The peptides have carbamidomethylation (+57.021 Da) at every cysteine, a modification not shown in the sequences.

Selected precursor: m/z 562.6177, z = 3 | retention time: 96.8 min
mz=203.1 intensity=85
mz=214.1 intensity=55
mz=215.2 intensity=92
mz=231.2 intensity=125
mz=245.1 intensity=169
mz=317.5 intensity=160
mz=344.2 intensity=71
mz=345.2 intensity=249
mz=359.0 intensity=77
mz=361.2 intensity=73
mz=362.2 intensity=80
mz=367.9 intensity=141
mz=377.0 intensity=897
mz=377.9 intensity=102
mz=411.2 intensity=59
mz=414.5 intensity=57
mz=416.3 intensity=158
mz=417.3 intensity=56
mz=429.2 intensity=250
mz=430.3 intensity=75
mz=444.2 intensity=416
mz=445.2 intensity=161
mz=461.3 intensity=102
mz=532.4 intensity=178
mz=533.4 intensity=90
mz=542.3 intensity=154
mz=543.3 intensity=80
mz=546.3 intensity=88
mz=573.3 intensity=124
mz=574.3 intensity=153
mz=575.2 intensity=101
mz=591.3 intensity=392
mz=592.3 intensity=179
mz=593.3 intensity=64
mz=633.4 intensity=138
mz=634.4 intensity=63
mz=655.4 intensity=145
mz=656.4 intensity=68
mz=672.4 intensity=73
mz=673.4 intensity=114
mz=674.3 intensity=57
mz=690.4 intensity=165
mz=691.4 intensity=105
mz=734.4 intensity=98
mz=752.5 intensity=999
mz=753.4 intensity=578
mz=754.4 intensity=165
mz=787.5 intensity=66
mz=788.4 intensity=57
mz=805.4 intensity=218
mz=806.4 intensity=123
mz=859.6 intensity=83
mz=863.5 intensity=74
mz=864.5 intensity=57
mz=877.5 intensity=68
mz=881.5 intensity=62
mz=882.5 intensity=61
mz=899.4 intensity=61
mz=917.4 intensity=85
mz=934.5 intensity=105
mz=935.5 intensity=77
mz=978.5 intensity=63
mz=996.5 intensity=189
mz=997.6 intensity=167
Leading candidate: TENVFVDEPLIHATT [very high, 99%]
Precursor error: +0.3 ppm | Backbone bonds with an ion: 10 of 14 | From protein: Kinectin (KTN1, Q86UP2) | Location: 218-232 | Neutral mass: 1684.831 Da | Cleavage: one end was not made by the enzyme
Identified fragments:
mz=203.1 intensity=85 ion=a2 or y2-H2O
mz=214.1 intensity=55 ion=n/a
mz=215.2 intensity=92 ion=y4++
mz=231.2 intensity=125 ion=b2
mz=245.1 intensity=169 ion=n/a
mz=317.5 intensity=160 ion=n/a
mz=344.2 intensity=71 ion=n/a
mz=345.2 intensity=249 ion=b3
mz=359.0 intensity=77 ion=n/a
mz=361.2 intensity=73 ion=n/a
mz=362.2 intensity=80 ion=n/a
mz=367.9 intensity=141 ion=y7-H2O++
mz=377.0 intensity=897 ion=y7++
mz=377.9 intensity=102 ion=n/a
mz=411.2 intensity=59 ion=y4-H2O
mz=414.5 intensity=57 ion=n/a
mz=416.3 intensity=158 ion=a4
mz=417.3 intensity=56 ion=n/a
mz=429.2 intensity=250 ion=y4
mz=430.3 intensity=75 ion=y4 M+1
mz=444.2 intensity=416 ion=b4
mz=445.2 intensity=161 ion=b4 M+1
mz=461.3 intensity=102 ion=n/a
mz=532.4 intensity=178 ion=n/a
mz=533.4 intensity=90 ion=n/a
mz=542.3 intensity=154 ion=y5
mz=543.3 intensity=80 ion=n/a
mz=546.3 intensity=88 ion=n/a
mz=573.3 intensity=124 ion=n/a
mz=574.3 intensity=153 ion=b5-NH3
mz=575.2 intensity=101 ion=n/a
mz=591.3 intensity=392 ion=b5
mz=592.3 intensity=179 ion=b5 M+1
mz=593.3 intensity=64 ion=n/a
mz=633.4 intensity=138 ion=n/a
mz=634.4 intensity=63 ion=n/a
mz=655.4 intensity=145 ion=y6
mz=656.4 intensity=68 ion=y6 M+1
mz=672.4 intensity=73 ion=b6-H2O
mz=673.4 intensity=114 ion=b6-NH3
mz=674.3 intensity=57 ion=b6-NH3 M+1
mz=690.4 intensity=165 ion=b6
mz=691.4 intensity=105 ion=n/a
mz=734.4 intensity=98 ion=n/a
mz=752.5 intensity=999 ion=y7
mz=753.4 intensity=578 ion=y7 M+1
mz=754.4 intensity=165 ion=n/a
mz=787.5 intensity=66 ion=n/a
mz=788.4 intensity=57 ion=n/a
mz=805.4 intensity=218 ion=b7
mz=806.4 intensity=123 ion=b7 M+1
mz=859.6 intensity=83 ion=n/a
mz=863.5 intensity=74 ion=y8-H2O
mz=864.5 intensity=57 ion=n/a
mz=877.5 intensity=68 ion=n/a
mz=881.5 intensity=62 ion=y8
mz=882.5 intensity=61 ion=n/a
mz=899.4 intensity=61 ion=n/a
mz=917.4 intensity=85 ion=n/a
mz=934.5 intensity=105 ion=b8
mz=935.5 intensity=77 ion=b8 M+1
mz=978.5 intensity=63 ion=y9-H2O
mz=996.5 intensity=189 ion=y9
mz=997.6 intensity=167 ion=n/a

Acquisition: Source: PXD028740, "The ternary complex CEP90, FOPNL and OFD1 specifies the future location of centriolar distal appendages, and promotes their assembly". Origin (species): Homo sapiens. Recorded for this sample: strain: HEK293 Flp-In T-REx; material: centrosome-nucleus complexes; extract: streptavidin pull-down (BioID). Proteolysis: trypsin. Fragmentation was carried out by CID, with Orbitrap Fusion as the instrument. The fragment scans are low resolution (about ±0.5 m/z).